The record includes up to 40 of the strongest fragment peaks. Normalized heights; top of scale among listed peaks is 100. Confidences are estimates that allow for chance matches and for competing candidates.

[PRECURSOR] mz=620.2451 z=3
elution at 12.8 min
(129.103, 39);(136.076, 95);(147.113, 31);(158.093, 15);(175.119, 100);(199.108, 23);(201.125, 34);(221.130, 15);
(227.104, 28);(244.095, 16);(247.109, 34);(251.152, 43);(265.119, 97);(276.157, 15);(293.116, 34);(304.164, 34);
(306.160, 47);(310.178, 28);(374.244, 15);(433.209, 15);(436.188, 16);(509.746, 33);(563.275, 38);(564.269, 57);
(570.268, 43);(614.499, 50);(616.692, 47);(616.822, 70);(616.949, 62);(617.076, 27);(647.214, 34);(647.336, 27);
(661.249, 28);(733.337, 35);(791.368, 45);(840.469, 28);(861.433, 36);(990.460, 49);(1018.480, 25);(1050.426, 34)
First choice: EYINEC[Carbamidomethyl]DSDYHEER
Match probability: 99%
Also possible: -
Formula: C76H107N21O32S
Calculated monoisotopic mass: 1857.7112 Da
Mass error: +1.2 ppm
Bond coverage: 7 of 13
Protein match: Ubiquitin carboxyl-terminal hydrolase 9X (Usp9x, P70398)
Position in protein: 859-872
Protein's organism: Mus musculus
Neutral mass: 1857.713 Da
Residues the ladder does not order: E1-Y2, I3-C6, D7-D9
Peaks accounted for: Y immonium at 136.076 | y1-NH3 at 158.093 | y1 at 175.119 | a2 at 265.119 | b2 at 293.116 | y2 at 304.164 | y3 at 433.209 | y4 at 570.268 | y10-H2O^2+ at 661.249 | y5 at 733.337 | y8 at 1050.426

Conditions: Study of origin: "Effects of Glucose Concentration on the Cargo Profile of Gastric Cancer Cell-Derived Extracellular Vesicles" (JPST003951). This sample is of Mus musculus origin. Sample conditions: strain: GAN-KP gastric cancer cells; material: extracellular vesicles from conditioned medium. The protein sample was treated with trypsin for digestion. For these measurements the instrument was Q Exactive.